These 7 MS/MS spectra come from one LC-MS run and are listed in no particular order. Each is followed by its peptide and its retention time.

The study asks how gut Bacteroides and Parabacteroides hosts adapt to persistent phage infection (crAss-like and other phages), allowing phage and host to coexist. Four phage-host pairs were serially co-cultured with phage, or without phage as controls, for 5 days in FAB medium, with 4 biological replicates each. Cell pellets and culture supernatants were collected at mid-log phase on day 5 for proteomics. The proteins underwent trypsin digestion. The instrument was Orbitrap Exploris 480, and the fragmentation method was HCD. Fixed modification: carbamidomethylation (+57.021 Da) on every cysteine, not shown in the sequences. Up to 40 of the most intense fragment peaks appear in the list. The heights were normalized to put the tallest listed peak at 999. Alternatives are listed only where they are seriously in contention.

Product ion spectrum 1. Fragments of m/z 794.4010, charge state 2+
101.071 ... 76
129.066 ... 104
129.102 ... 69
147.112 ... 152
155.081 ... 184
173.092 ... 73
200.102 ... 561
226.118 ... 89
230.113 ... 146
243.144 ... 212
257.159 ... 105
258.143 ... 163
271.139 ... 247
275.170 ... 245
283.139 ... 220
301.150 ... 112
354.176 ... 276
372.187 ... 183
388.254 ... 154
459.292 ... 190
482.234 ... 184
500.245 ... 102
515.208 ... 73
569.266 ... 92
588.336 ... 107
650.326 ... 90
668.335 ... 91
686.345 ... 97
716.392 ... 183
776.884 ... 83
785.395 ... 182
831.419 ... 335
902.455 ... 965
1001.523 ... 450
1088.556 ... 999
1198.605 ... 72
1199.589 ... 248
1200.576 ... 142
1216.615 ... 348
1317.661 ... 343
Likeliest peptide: AGAATQSVADQEAIQK (99%)
Identified fragments: a2+ 101.071, b2+ 129.066, y1-H2O+ 129.102, y1+ 147.112, internal-AT-H2O 155.081, internal-AT 173.092, b3+ 200.102, internal-TQ 230.113, a4+ 243.144, y2-H2O+ 257.159, y2-NH3+ 258.143, b4+ 271.139, y2+ 275.170, internal-ATQ-H2O 283.139, internal-ATQ 301.150, b5-H2O+ 354.176, b5+ 372.187, y3+ 388.254, y4+ 459.292, b6-H2O+ 482.234, b6+ 500.245, b7-H2O+ 569.266, y5+ 588.336, y12-H2O++ 650.326, b8-H2O+ 668.335, b8+ 686.345, y6+ 716.392, prec-H2O++ 785.395, y7+ 831.419, y8+ 902.455, y9+ 1001.523, y10+ 1088.556, y11-H2O+ 1198.605, y11-NH3+ 1199.589, y11+ 1216.615, y12+ 1317.661
RT: 48.2 min

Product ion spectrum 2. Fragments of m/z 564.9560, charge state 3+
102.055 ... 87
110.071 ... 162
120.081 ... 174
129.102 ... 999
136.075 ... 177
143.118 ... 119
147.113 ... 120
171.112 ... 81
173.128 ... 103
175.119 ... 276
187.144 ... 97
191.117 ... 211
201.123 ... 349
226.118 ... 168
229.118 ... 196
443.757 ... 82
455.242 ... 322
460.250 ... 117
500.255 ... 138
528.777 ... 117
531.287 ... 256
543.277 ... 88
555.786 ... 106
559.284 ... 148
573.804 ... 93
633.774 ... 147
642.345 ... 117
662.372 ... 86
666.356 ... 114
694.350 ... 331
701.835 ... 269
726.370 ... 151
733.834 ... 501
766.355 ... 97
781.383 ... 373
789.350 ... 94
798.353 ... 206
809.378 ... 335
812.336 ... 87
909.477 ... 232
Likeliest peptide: KGEDIVNKN[Deamidated]YAAVDR (95%)
Identified fragments: E immonium 102.055, Y immonium 136.075, y1+ 175.119, y4+ 460.250, b9++ 500.255, y5+ 531.287, b5+ 543.277, prec-NH3+++ 559.284, b6+ 642.345, y6+ 694.350, y7+ 809.378
RT: 42.1 min

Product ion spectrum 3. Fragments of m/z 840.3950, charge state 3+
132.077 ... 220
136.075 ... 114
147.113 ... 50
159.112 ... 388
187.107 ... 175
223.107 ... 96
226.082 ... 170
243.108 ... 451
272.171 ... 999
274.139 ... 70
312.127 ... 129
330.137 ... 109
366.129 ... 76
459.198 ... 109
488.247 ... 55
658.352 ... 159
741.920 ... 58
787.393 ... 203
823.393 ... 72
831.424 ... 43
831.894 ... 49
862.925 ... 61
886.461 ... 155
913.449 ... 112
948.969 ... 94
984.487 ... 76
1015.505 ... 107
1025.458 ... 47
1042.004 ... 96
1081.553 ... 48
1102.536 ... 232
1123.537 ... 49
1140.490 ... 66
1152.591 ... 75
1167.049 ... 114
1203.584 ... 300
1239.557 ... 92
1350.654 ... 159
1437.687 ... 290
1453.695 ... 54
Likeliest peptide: SVSYDAATGTLTIVDSN[Deamidated]DKSVSCK (95%)
Identified fragments: Y immonium 136.075, y1+ 147.113, a2+ 159.112, b2+ 187.107, b3+ 274.139, internal-SYD 366.129, y7+ 823.393, y16++ 862.925, y17++ 913.449, y18++ 948.969, y19++ 984.487, y9+ 1025.458, y20++ 1042.004, y21++ 1123.537, y10+ 1140.490, y22++ 1167.049, y11+ 1239.557, y13+ 1453.695
RT: 72.5 min

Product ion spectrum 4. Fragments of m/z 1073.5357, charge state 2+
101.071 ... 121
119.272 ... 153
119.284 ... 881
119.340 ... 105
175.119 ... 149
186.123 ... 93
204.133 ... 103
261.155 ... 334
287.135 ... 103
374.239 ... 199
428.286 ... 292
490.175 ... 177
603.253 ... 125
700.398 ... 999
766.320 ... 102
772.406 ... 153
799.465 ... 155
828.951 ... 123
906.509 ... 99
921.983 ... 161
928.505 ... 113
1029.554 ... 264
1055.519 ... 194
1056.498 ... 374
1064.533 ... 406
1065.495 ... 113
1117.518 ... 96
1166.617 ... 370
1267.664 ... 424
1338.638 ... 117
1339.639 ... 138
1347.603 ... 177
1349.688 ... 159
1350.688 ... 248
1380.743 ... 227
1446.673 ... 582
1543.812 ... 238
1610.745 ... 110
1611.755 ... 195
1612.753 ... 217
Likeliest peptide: STN[Deamidated]GEIYLTHTEVPTQLGGK (95%)
Identified fragments: Q immonium 101.071, y2-H2O+ 186.123, y2+ 204.133, y3+ 261.155, y4+ 374.239, b5+ 490.175, b6+ 603.253, y7+ 700.398, b7+ 766.320, y14++ 772.406, y8+ 799.465, y15++ 828.951, y17++ 921.983, y9+ 928.505, y10+ 1029.554, prec-H2O++ 1064.533, b10+ 1117.518, y11+ 1166.617, y12+ 1267.664, b12+ 1347.603, y13+ 1380.743, b13+ 1446.673, y14+ 1543.812
RT: 67.1 min

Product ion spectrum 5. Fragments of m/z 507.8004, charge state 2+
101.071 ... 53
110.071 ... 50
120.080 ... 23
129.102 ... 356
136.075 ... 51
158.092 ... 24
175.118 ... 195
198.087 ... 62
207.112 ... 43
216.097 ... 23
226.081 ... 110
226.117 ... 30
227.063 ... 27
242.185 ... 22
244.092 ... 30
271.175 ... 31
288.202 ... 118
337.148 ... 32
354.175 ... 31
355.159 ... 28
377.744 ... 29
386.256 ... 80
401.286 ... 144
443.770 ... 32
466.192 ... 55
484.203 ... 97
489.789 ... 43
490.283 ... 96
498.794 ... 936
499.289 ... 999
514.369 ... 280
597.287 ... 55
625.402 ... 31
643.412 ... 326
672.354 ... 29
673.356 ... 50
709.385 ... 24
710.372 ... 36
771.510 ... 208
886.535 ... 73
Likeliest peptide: QDKELILR (99%)
Identified fragments: a1+ 101.071, y1-NH3+ 158.092, y1+ 175.118, a2+ 216.097, b2-H2O+ 226.081, b2-NH3+ 227.063, b2+ 244.092, y2-NH3+ 271.175, y2+ 288.202, b3-H2O+ 354.175, b3-NH3+ 355.159, y6-NH3++ 377.744, y6++ 386.256, y3+ 401.286, y7++ 443.770, b4-NH3+ 484.203, prec-H2O++ 498.794, prec-NH3++ 499.289, y4+ 514.369, b5-NH3+ 597.287, y5-H2O+ 625.402, y5+ 643.412, b6-H2O+ 709.385, b6-NH3+ 710.372, y6+ 771.510, y7+ 886.535
RT: 50.6 min

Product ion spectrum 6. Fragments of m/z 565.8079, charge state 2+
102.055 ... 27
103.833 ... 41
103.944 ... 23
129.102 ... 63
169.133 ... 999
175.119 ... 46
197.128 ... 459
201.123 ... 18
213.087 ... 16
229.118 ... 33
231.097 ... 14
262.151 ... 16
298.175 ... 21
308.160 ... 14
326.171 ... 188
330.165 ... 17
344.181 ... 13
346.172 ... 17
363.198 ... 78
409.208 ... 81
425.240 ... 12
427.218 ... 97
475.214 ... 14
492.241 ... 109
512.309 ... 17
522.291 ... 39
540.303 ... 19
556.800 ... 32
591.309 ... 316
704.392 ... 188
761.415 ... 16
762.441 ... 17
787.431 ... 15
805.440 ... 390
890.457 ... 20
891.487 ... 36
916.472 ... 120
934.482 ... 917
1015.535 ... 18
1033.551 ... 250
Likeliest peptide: PVETIVETSR (99%)
Identified fragments: E immonium 102.055, a2+ 169.133, y1+ 175.119, b2+ 197.128, internal-VE-CO 201.123, internal-ET-H2O 213.087, internal-VE 229.118, internal-ET 231.097, y2+ 262.151, a3+ 298.175, b3-H2O+ 308.160, b3+ 326.171, internal-VET 330.165, internal-ETI 344.181, y3-NH3+ 346.172, y3+ 363.198, b4-H2O+ 409.208, b4+ 427.218, y4-NH3+ 475.214, y4+ 492.241, a5+ 512.309, b5-H2O+ 522.291, b5+ 540.303, prec-H2O++ 556.800, y5+ 591.309, y6+ 704.392, y7-H2O+ 787.431, y7+ 805.440, y8-H2O+ 916.472, y8+ 934.482, y9-H2O+ 1015.535, y9+ 1033.551
RT: 62.7 min

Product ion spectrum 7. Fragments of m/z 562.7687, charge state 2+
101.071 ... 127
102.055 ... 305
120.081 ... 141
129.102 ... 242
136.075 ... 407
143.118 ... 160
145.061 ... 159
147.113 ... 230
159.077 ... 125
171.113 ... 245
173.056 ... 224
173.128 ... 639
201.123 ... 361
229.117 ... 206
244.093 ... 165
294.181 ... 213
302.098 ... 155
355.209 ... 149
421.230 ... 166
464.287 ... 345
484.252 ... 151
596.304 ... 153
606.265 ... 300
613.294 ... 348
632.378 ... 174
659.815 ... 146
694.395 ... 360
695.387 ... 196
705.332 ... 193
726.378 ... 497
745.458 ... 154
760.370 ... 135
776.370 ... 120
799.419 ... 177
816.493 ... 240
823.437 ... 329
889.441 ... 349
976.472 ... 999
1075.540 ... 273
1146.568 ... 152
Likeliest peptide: N[Deamidated]GEEMVGLFK (98%)
Identified fragments: E immonium 102.055, F immonium 120.081, y1-H2O+ 129.102, a2+ 145.061, y1+ 147.113, b2+ 173.056, y2+ 294.181, b3+ 302.098, y4+ 464.287, y6+ 694.395, y7+ 823.437
RT: 86.3 min